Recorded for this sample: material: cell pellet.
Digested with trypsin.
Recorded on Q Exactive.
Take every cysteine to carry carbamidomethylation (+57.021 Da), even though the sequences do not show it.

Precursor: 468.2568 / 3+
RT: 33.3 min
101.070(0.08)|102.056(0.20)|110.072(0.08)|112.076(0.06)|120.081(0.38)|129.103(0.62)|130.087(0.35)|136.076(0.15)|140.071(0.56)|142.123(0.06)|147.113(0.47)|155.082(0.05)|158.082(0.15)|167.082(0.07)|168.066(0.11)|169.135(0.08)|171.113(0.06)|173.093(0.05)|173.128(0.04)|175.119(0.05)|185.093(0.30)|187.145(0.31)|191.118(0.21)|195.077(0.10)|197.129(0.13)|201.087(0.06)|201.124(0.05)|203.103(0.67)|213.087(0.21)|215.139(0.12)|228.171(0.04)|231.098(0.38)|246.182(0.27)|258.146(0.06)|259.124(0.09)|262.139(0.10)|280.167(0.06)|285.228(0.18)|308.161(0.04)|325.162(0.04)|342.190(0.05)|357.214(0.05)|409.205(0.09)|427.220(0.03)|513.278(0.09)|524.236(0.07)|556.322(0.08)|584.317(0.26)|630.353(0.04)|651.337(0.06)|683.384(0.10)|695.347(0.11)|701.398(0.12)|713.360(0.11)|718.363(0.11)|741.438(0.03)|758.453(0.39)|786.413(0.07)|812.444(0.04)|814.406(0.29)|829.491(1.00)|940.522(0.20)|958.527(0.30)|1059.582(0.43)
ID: ETITEAGGRIEVK
Confidence: high
Close rivals: none found
Mods: none; Monoisotopic mass: 1401.7464 Da; Error: +1.6 ppm; Intensity explained: 57%; Bonds covered: 7 of 12; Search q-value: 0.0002; Protein: Periplasmic binding protein domain-containing protein (HMPREF9195_00919, A0AA87NRE5); Measured neutral mass: 1401.749 Da; Order taken from the database: E1-T2, G7-E11
Assigned peaks:
mz,ion
102.056,a1+
129.103,y1-H2O+
130.087,y1-NH3+
147.113,y1+
173.093,EA-CO internal
187.145,TI-CO internal
197.129,TI-H2O internal
201.087,EA internal
203.103,a2+
213.087,b2-H2O+
215.139,TI internal
228.171,y2-H2O+
231.098,b2+
246.182,y2+
342.190,AGGR internal
357.214,y3-H2O+
427.220,b4-H2O+
758.453,y7+
829.491,y8+
940.522,y9-H2O+
958.527,y9+
1059.582,y10+